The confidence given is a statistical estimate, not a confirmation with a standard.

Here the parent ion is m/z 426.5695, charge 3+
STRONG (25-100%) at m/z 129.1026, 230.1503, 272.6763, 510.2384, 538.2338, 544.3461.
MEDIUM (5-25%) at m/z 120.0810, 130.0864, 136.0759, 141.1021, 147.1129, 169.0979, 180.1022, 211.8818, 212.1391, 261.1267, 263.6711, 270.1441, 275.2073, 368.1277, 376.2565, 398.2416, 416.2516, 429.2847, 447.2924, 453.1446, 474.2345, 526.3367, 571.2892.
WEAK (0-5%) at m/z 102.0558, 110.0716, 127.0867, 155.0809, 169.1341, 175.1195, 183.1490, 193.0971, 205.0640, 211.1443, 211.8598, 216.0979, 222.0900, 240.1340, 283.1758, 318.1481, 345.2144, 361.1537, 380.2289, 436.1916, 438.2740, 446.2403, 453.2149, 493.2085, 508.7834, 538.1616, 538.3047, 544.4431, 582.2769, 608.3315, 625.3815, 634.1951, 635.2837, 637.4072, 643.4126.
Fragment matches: {"147.1129": "y1 +K", "275.2073": "y2 +K", "376.2565": "y3 +T", "447.2924": "y4 +A", "544.3461": "y5 +P", "272.6763": "y5++", "643.4126": "y6 +V", "261.1267": "b2 +IM[Oxidation]", "318.1481": "b3 +G", "538.2338": "b5 +YG", "635.2837": "b6 +P", "129.1026": "y1-H2O", "130.0864": "y1-NH3", "429.2847": "y4-H2O", "526.3367": "y5-H2O", "263.6711": "y5-H2O++", "474.2345": "b5-CH4SO", "571.2892": "b6-CH4SO", "510.2384": "a5", "127.0867": "internal-GP-CO", "141.1021": "internal-PA-CO", "155.0809": "internal-GP", "169.0979": "internal-PA", "205.0640": "internal-M[Oxidation]G", "212.1391": "internal-TK-H2O", "230.1503": "internal-TK", "270.1441": "internal-PAT", "368.1277": "internal-M[Oxidation]GY", "398.2416": "internal-PATK", "136.0759": "Y immonium"}
Candidates, best first:
#1 IM[Oxidation]GYGPVPATKK | 99%
Mods: oxidation on M2 | Formula: C58H96N14O16S | Theoretical neutral mass: 1276.6849 Da | Mass error: +1.3 ppm | Share of listed intensity explained: 81% | Precursor neutral mass: 1276.687 Da | Order not shown by the fragments: I1-M2, Y4-G5

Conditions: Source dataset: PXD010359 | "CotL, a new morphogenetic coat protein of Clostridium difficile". Species sampled: Clostridioides difficile 630. Conditions of this sample: strain: 630; material: spores; extract: total spore proteins, urea 8 M. enzyme=trypsin. These are HCD spectra acquired on Q Exactive HF.